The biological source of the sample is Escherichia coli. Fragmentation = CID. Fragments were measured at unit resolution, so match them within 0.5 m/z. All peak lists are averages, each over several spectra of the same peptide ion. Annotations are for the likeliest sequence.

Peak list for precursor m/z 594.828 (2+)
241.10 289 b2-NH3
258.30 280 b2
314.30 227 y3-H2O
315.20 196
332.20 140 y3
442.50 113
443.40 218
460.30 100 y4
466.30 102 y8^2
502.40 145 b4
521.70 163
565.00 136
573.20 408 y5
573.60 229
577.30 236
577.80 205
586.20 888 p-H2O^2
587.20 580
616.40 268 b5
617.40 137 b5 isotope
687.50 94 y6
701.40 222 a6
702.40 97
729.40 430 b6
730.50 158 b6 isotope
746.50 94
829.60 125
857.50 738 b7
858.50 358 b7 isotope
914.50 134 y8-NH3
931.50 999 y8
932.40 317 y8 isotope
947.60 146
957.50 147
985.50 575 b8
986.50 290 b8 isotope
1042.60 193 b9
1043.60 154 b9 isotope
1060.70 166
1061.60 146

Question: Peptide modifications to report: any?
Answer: Nope.

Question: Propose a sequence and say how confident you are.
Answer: TRPFNIQQGK
Chance of being right: 99%